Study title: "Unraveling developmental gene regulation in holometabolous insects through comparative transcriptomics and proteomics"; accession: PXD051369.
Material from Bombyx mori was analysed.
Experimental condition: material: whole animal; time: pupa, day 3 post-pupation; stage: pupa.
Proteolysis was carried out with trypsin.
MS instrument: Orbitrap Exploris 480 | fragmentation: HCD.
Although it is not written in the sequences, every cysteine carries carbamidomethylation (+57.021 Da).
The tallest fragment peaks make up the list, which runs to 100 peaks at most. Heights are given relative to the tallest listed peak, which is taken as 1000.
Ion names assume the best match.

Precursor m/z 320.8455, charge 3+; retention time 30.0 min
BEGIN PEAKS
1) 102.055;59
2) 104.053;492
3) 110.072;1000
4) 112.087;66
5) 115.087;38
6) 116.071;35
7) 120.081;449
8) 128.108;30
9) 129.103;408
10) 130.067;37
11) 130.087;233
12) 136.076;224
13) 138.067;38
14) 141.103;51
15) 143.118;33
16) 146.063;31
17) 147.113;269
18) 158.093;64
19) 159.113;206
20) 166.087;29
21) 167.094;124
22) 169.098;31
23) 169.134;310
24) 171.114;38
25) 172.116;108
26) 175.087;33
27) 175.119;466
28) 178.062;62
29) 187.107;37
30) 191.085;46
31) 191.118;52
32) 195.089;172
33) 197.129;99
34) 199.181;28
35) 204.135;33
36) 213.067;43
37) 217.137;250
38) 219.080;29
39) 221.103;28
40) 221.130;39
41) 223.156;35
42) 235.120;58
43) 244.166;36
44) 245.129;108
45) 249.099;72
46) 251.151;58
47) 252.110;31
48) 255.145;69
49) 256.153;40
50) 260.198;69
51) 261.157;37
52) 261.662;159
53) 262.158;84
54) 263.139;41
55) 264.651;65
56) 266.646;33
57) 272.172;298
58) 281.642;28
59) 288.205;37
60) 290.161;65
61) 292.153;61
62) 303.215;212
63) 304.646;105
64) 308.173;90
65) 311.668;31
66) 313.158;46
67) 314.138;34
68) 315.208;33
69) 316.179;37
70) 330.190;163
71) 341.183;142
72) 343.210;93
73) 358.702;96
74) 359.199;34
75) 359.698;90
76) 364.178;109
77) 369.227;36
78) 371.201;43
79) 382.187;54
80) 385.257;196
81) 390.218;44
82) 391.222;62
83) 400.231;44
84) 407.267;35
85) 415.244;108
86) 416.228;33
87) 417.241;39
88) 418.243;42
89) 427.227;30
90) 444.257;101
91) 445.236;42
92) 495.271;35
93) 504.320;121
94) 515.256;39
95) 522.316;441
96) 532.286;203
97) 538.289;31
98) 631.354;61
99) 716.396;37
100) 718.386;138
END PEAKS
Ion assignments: 175.119 -> y(1); 272.172 -> y(2); 385.257 -> y(3); 522.316 -> y(4); 261.662 -> y(4)^2; 330.190 -> y(5)^2; 716.396 -> y(6); 358.702 -> y(6)^2; 415.244 -> y(7)^2; 158.093 -> y(1)-NH3; 255.145 -> y(2)-NH3; 217.137 -> a(2); 308.173 -> int(LGH); 104.053 -> immonium M; 110.072 -> immonium H; 112.087 -> immonium R-NH3
Putative peptide: MLGHHLPR (prob. 99%)
Monoisotopic mass: 959.5123 Da
Matched intensity: 38%
Cleavages seen: 7 of 7
Protein's organism: Bombyx mori
Residues whose order the peaks leave open: none